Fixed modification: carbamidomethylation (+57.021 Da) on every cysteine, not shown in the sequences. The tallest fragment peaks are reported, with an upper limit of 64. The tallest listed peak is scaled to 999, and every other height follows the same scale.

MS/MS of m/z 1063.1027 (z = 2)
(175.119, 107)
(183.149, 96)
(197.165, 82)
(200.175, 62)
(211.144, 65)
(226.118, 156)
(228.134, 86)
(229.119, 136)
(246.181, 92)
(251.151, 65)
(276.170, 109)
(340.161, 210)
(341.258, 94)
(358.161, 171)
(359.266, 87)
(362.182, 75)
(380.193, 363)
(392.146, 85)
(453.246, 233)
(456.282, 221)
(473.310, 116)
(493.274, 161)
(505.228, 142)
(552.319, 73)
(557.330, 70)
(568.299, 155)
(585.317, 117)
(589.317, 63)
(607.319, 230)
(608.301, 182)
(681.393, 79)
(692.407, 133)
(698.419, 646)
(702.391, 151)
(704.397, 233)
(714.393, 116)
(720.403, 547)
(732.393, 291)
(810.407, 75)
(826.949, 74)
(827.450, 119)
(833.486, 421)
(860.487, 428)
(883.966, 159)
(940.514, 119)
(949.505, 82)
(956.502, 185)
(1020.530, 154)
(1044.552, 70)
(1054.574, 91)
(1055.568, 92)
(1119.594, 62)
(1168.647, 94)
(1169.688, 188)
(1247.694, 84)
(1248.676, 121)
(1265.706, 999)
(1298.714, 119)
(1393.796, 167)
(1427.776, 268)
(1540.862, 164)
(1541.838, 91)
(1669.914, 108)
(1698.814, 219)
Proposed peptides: {"KVLDEFKPLVEEPQNLVK": 0.99}
Mods: none
Calculated mass: 2124.1831 Da
Intensity explained: 68%
Taxon: Zalophus californianus
Specificity: one end was not made by the enzyme
Marked peaks: y2+ +VK = 246.181 | y3+ +L = 359.266 | y4+ +N = 473.310 | y6+ +PQ = 698.419 | y7+ +E = 827.450 | y8+ +E = 956.502 | y9+ +V = 1055.568 | y10+ +L = 1168.647 | y11+ +P = 1265.706 | y12+ +K = 1393.796 | y13+ +F = 1540.862 | y14+ +E = 1669.914 | y16++ +LD = 949.505 | b3+ +KVL = 341.258 | b4+ +D = 456.282 | b5+ +E = 585.317 | b6+ +F = 732.393 | b7+ +K = 860.487 | b10+ +PLV = 1169.688 | b11+ +E = 1298.714 | b12+ +E = 1427.776 | b12++ = 714.393 | b14++ +PQ = 826.949 | b15++ +N = 883.966 | b16++ +L = 940.514 | y6-NH3+ = 681.393 | y11-H2O+ = 1247.694 | y11-NH3+ = 1248.676 | b2-NH3+ = 211.144 | b5-NH3+ = 568.299 | a2+ = 200.175 | a5+ = 557.330 | a6+ = 704.397 | precursor-NH3++ = 1054.574 | int. PQ = 226.118 | int. NL = 228.134 | int. LD = 229.119 | int. FK = 276.170 | int. PQN = 340.161 | int. LDE = 358.161 | int. DEF = 392.146 | int. PQNL = 453.246 | int. LDEF = 505.228

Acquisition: Material from Zalophus californianus was analysed. Proteomics of cerebrospinal fluid from stranded California sea lions to find candidate biomarkers of domoic acid toxicosis. Animals were grouped as acute toxicosis (n=8), chronic toxicosis (n=19) or no toxicosis (n=13), with 40 post-mortem CSF samples analysed label-free. Conditions of this sample: material: cerebrospinal fluid; setting: stranded animals in rehabilitation, collected post-mortem. Digestion protease: trypsin. Acquired on Orbitrap Fusion Lumos.